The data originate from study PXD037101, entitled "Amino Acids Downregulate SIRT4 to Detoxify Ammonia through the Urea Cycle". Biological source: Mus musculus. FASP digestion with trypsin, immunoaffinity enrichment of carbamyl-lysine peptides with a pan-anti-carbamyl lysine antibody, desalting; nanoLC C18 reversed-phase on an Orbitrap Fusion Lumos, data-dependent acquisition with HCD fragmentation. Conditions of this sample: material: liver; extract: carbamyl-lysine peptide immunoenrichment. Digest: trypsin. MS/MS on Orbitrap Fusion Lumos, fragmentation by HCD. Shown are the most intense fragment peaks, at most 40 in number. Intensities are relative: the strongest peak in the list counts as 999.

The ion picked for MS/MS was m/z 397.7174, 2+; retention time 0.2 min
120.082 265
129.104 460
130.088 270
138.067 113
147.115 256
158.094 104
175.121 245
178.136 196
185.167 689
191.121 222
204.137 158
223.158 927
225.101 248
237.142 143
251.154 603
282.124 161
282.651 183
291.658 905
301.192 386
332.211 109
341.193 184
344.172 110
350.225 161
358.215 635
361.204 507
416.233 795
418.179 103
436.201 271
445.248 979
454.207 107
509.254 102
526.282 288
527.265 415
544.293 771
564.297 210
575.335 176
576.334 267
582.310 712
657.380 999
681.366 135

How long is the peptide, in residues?
Residues: 7.

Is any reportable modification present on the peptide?
No modifications to list.

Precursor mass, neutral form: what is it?
793.420 Da, calculated as (m/z − 1.00728) × 2.

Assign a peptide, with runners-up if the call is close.
HLQPSGR
Confidence in the match: 99%

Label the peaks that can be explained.
158.094: y1-17, 175.121: y1, 223.158: a2, 251.154: b2, 361.204: b3-18, 416.233: y4, 526.282: y5-18, 527.265: y5-17, 544.293: y5, 657.380: y6
Probable second peptide in the scan: LVHSGPGK (2+), giving 147.115: y1, 204.137: y2, 301.192: y3, 350.225: b3, 358.215: y4, 445.248: y5, 582.310: y6